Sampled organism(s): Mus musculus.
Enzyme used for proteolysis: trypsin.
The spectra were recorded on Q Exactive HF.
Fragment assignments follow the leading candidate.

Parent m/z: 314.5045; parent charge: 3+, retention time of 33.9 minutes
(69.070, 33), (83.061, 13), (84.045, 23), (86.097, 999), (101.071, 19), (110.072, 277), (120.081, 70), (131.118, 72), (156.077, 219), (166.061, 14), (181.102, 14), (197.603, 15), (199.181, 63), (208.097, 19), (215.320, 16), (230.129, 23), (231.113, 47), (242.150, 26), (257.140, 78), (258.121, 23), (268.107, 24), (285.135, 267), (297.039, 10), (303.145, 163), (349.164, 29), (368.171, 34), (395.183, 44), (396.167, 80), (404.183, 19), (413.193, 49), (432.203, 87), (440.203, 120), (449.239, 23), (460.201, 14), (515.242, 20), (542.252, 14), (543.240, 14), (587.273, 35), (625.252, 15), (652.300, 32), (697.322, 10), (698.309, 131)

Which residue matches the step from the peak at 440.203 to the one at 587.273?
The gap amounts to 147.070; the matching residue is phenylalanine (F) at residue mass 147.068.

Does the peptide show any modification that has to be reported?
No, there is none to report.

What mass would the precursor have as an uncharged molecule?
Multiplying (m/z − 1.00728) by 3 gives a neutral mass of 940.492 Da.

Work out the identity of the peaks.
ion	m/z
y1	156.077
y2	303.145
y3	440.203
y4	587.273
y2-H2O	285.135
y5-NH3	698.309
a2	199.181
int(IQ)	242.150
int(QFH)	413.193
int(FHF)	432.203
Imm-Q-NH3	84.045
Imm-L/I	86.097
Imm-Q	101.071
Imm-H	110.072
Imm-F	120.081

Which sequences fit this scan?
#1 LIQFHFH (confidence 0.98)